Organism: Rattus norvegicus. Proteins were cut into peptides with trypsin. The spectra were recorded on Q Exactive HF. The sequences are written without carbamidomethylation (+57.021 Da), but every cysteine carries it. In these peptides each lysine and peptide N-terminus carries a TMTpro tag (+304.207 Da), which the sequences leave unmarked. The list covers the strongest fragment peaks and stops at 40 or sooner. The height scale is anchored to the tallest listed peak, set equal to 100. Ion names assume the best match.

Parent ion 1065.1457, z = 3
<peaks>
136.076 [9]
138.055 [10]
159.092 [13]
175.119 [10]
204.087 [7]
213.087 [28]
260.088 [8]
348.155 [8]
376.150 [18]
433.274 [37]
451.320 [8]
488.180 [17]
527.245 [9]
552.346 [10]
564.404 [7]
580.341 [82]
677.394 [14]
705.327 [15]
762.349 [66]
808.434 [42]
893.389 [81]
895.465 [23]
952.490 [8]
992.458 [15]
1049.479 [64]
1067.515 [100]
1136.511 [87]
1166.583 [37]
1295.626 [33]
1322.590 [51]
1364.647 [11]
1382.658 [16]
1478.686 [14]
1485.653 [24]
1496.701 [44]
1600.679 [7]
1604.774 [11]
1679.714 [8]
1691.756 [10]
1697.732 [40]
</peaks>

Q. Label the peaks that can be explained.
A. 136.076 -> immonium Y, 159.092 -> immonium W, 175.119 -> y1, 213.087 -> internal-PD, 260.088 -> internal-SGD, 376.150 -> internal-PDY, 433.274 -> b1, 488.180 -> internal-PMSGD, 552.346 -> a2, 580.341 -> b2, 677.394 -> b3, 705.327 -> y7, 762.349 -> y8, 808.434 -> b4, 893.389 -> y9, 895.465 -> b5, 952.490 -> b6, 992.458 -> y10, 1049.479 -> y11, 1067.515 -> b7, 1136.511 -> y12, 1166.583 -> b8, 1295.626 -> b9, 1322.590 -> y13, 1364.647 -> b10-H2O, 1382.658 -> b10, 1478.686 -> b11-H2O, 1485.653 -> y14, 1496.701 -> b11, 1600.679 -> y15, 1679.714 -> y16-H2O, 1691.756 -> b13-NH3, 1697.732 -> y16

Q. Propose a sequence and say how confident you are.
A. QFPMSGDVESNPDYWSGVMGGNSGTNR
Chance of being right: 99%
Other candidates: none in contention

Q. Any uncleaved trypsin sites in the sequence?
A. None present.

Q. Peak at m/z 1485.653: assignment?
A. At m/z 1485.653: y14, corresponding to the last 14 residues (YWSGVMGGNSGTNR), charge 1+.

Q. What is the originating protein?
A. Immunoglobulin-like domain containing receptor 2 (Ildr2, D3ZGJ1), residues 375 to 401 (not unique: other genes encoding it, 1).